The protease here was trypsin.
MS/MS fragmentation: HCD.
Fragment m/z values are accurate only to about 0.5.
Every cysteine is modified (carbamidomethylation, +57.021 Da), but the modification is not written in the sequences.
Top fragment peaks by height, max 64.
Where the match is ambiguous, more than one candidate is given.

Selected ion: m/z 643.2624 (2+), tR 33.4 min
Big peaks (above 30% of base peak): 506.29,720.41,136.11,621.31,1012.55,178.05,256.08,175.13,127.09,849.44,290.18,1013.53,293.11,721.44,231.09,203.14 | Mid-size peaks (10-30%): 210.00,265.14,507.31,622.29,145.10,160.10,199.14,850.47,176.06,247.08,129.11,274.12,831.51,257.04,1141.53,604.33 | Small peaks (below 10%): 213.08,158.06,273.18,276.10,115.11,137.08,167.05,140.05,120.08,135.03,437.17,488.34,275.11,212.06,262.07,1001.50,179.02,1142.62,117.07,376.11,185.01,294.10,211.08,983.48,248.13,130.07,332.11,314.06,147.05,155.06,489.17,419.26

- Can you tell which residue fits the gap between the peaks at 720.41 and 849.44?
  Here the gap is 129.03, a match for glutamate (E) with its residue mass of 129.04.

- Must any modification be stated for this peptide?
  Affirmative: carbamylation on the N-terminus.

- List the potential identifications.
  [+43.0058]-TEYEVDSEDR
ID confidence: 90%

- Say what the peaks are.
  506.29: y4, 720.41: y6, 136.11: Imm-Y, 621.31: y5, 1012.55: y8, 256.08: b2-18, 175.13: y1, 849.44: y7, 290.18: y2, 1013.53: y8+i, 721.44: y6+i, 507.31: y4+i, 622.29: y5+i, 145.10: b1, 850.47: y7+i, 274.12: b2, 1141.53: y9, 604.33: y5-17, 158.06: y1-17, 273.18: y2-17, 437.17: b3, 488.34: y4-18, 1142.62: y9+i, 117.07: a1

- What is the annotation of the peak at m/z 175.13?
  At m/z 175.13: y1, corresponding to the last residue (R), charge 1+.

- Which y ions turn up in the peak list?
  y1, y2, y4, y5, y6, y7, y8 and y9.

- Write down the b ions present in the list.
  b1, b2 and b3.

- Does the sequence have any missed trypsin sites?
  No missed cleavages.